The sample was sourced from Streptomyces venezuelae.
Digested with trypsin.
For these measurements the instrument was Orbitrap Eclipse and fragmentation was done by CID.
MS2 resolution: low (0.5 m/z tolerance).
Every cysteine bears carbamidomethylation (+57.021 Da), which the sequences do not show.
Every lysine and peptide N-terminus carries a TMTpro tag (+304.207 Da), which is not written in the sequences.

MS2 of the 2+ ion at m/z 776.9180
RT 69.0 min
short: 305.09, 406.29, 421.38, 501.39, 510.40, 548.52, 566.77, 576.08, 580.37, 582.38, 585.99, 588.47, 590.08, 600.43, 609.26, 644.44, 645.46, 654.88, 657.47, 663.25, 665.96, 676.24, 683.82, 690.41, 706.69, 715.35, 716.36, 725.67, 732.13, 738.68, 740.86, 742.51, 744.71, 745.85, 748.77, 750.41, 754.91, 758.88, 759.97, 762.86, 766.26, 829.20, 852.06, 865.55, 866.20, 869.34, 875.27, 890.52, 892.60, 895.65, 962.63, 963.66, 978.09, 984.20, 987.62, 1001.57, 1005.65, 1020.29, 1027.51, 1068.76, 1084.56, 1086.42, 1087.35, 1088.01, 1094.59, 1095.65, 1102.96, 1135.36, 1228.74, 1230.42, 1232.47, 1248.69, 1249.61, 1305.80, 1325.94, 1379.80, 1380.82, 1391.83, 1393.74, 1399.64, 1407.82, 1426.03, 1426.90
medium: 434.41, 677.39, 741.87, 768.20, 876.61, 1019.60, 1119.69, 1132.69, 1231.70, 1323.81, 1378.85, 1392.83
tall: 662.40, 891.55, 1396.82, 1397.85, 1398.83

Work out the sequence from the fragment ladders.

Taking the precursor at m/z 776.9180 with its charge of 2+, we get a neutral mass of 1551.821 Da.

y series read C-terminus first; origin at water plus a proton (19.018):
y(n) 421.38: +402.36 = an unassigned stretch
y(n) 662.40: +241.02 = a gap (could be L/I + Q, in either order)
y(n) 876.61: +214.21 = a gap (could be D + V, or L/I + T, in either order)
y(n) 1005.65: +129.04 = E
y(n) 1119.69: +114.04 = N
Gap between the last y ion and the whole peptide (MH+): 433.14 = E with the terminal +304.21

We read the b series from the N-terminus, starting from a proton (1.007):
b1 434.41: +433.40 = E with the terminal +304.21
b2 548.52: +114.11 = N
b3 677.39: +128.87 = E
b5 891.55: +214.16 = a gap (could be D + V, or L/I + T, in either order)
b6 1019.60: +128.05 = Q
b7 1132.69: +113.09 = L/I
b8 1231.70: +99.01 = V
b9 1378.85: +147.15 = F
Last b -> MH+ - H2O (whole peptide): 155.97 = R

The steps fix ENE<214.16>QLVFR, where a mass stands for residues that they leave open. L stands for leucine or isoleucine, which have the same mass.

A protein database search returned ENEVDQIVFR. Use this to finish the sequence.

The gap of 214.16 is VD, calculated 214.095.
Peptide mass: 1551.822 Da (calculated).

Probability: 0.99
Ions assigned:
| m/z | ion |
|---|---|
| 421.38 | y3 |
| 662.40 | y5 |
| 876.61 | y7 |
| 1005.65 | y8 |
| 1119.69 | y9 |
| 434.41 | b1 |
| 548.52 | b2 |
| 677.39 | b3 |
| 891.55 | b5 |
| 1019.60 | b6 |
| 1132.69 | b7 |
| 1231.70 | b8 |
| 1378.85 | b9 |
| 644.44 | y5-H2O |
| 645.46 | y5-NH3 |
| 987.62 | y8-H2O |
| 1001.57 | b6-H2O |
| 406.29 | a1 |
| 768.20 | precursor-H2O^2 |
| 663.25 | y5+i |
| 892.60 | b5+i |
| 1379.80 | b9+i |